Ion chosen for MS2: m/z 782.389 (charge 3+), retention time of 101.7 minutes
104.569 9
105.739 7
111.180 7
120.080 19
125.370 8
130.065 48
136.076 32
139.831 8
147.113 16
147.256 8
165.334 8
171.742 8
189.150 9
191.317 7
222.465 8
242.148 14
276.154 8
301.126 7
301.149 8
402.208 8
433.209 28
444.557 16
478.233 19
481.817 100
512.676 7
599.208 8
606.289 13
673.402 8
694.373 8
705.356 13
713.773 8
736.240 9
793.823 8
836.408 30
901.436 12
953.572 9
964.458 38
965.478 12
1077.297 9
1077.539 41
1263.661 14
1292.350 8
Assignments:
mz,ion
147.113,y1+ +K
276.154,y2+ +E
478.233,y4+ +AM
606.289,y5+ +Q
705.356,y6+ +V
836.408,y7+ +M
964.458,y8+ +Q
1077.539,y9+ +L
1263.661,y11+ +SV
433.209,b3+ +[Acetyl]-IYN
901.436,b9-H2O+
136.076,imm Y
Candidates, best first:
1) [Acetyl]-IYNLGTGTGYSVLQMVQAMEK - 0.99
Molecular formula: C103H165N25O33S2 | Bonds covered: 10 of 20 | From protein: UDP-glucose 4-epimerase (GALE, Q14376) | Residues: 266-286 | Species: Homo sapiens | Stretches of unproven order: I1-N3, L4-Y10, S11-V12, A18-M19

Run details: The biological material was derived from Homo sapiens. The digest was prepared with trypsin. Fragmentation mode: HCD.